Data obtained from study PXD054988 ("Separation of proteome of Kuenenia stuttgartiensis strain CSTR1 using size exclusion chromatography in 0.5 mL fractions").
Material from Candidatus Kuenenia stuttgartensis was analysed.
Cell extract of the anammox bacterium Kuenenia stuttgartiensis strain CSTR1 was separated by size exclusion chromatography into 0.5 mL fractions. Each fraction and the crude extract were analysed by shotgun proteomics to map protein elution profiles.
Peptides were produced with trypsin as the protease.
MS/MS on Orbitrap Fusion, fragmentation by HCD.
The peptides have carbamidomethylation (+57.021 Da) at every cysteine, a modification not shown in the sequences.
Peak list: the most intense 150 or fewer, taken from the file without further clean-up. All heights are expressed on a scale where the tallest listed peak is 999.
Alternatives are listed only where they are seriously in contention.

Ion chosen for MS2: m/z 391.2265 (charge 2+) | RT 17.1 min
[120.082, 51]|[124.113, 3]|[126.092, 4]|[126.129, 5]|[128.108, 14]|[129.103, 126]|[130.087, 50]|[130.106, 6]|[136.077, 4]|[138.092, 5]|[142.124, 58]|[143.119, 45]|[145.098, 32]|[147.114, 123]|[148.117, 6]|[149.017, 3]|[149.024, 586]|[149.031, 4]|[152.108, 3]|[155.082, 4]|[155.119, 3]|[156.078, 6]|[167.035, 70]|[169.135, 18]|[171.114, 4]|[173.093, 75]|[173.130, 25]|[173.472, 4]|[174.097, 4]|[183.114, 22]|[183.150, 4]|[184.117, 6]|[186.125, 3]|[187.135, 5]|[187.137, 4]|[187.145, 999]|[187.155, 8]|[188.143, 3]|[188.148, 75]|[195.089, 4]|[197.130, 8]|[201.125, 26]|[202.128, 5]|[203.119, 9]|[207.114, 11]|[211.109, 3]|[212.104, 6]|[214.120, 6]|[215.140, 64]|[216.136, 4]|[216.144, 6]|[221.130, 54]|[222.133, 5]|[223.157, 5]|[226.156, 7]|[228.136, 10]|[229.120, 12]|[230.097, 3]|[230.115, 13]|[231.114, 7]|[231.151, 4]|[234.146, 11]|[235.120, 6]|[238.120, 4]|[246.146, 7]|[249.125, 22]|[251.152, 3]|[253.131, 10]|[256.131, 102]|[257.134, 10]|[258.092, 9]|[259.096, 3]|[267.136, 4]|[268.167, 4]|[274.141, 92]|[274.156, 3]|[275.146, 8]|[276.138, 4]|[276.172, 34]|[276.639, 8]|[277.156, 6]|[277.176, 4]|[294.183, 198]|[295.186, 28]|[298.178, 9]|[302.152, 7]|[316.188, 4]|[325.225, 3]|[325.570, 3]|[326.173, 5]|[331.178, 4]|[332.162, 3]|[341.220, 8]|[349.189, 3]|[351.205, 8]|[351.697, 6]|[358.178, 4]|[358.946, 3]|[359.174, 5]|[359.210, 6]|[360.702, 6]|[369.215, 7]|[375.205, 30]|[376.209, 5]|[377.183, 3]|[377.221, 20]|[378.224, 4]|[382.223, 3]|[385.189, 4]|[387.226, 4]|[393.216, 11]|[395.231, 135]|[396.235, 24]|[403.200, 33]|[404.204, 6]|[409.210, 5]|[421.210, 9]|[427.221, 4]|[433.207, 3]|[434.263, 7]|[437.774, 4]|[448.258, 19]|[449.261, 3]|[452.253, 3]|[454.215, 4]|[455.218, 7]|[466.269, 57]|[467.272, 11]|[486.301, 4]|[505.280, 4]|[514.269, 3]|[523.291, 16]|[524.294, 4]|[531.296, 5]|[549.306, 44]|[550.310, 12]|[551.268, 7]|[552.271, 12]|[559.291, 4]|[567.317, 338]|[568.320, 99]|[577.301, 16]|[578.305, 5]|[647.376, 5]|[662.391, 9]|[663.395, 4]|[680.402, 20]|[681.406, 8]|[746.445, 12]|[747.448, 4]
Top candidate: TITATFK (very strong)
Precursor error: +0.4 ppm | Cleavages seen: 6 of 6 | Protein match: S-layer protein (KsCSTR_09970, A0A6G7GLF5) | Organism: Kuenenia stuttgartiensis | Precursor neutral mass: 780.438 Da
Ions assigned:
| m/z | ion |
|---|---|
| 187.145 | a2 |
| 567.317 | y5 |
| 294.183 | y2 |
| 395.231 | y3 |
| 129.103 | y1-18 |
| 147.114 | y1 |
| 256.131 | internal TAT-18 |
| 568.320 | y5 M+1 |
| 274.141 | internal TAT |
| 173.093 | internal TA |
| 188.148 | a2 M+1 |
| 215.140 | b2 |
| 466.269 | y4 |
| 221.130 | internal TF-28 |
| 120.082 | immonium F |
| 130.087 | y1-17 |
| 549.306 | y5-18 |
| 276.172 | y2-18 |
| 145.098 | internal TA-28 |
| 295.186 | y2 M+1 |
| 396.235 | y3 M+1 |
| 249.125 | internal TF |
| 680.402 | y6 |
| 377.221 | y3-18 |
| 448.258 | y4-18 |
| 550.310 | y5-18 M+1 |
| 467.272 | y4 M+1 |
| 257.134 | internal TAT-18 M+1 |
| 298.178 | b3-18 |
| 421.210 | internal TATF |
| 662.391 | y6-18 |
| 197.130 | b2-18 |
| 275.146 | internal TAT M+1 |
| 681.406 | y6 M+1 |
| 369.215 | b4-18 |
| 231.114 | internal TF-18 |
| 130.106 | y1-18 M+1 |
| 148.117 | y1 M+1 |
| 216.144 | b2 M+1 |
| 277.156 | y2-17 |
| 222.133 | internal TF-28 M+1 |
| 155.082 | internal TA-18 |
| 277.176 | y2-18 M+1 |
| 387.226 | b4 |
| 663.395 | y6-18 M+1 |
| 316.188 | b3 |
| 174.097 | internal TA M+1 |
| 378.224 | y3-18 M+1 |
| 382.223 | precursor-18^2 |
| 449.261 | y4-18 M+1 |